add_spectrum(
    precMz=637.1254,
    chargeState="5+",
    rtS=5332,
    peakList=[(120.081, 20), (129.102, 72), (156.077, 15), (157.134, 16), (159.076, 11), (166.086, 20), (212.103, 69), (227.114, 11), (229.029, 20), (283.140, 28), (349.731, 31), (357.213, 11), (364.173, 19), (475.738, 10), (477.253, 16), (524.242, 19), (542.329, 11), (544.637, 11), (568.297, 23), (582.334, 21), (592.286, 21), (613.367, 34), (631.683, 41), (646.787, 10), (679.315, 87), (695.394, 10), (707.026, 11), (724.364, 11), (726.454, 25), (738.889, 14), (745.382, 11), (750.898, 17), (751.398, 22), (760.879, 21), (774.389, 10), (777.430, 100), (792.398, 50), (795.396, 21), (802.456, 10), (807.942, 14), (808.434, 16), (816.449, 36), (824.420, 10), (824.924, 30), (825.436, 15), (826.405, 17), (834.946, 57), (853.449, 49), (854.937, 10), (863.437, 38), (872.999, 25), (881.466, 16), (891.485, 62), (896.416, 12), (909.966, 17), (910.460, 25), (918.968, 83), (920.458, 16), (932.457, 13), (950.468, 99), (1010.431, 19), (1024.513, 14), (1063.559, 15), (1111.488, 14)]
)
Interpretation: KKVADALTNAVAH(+57.02)VDDMPNALSALSDLHAH
ID confidence: weak
Other possibilities: KKVADALTNAVAHVD(+57.02)DMPNALSALSDLHAH [very weak]; KKVADALTNAVAHVDD(+57.02)MPNALSALSDLHAH [very weak]
Precursor neutral mass: 3180.591 Da
What each peak is under the best match:
ion	m/z
b2 2+	129.102
y1	156.077
SA internal	159.076
PN internal	212.103
y2	227.114
PNA internal	283.140
y3	364.173
y9 2+	475.738
y4	477.253
b5	542.329
y5	592.286
b6	613.367
y6	679.315
b20 3+	707.026
b7	726.454
y7-H2O	774.389
y7	792.398
b16 2+	853.449
y8	863.437
b17-H2O 2+	909.966
b17-NH3 2+	910.460
b17 2+	918.968
y9-H2O	932.457
y9	950.468
b19 2+	1024.513
y10	1063.559

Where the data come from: The biological material was derived from Homo sapiens. Digestion: Lys-N. How were the spectra acquired? On Orbitrap Eclipse, using HCD.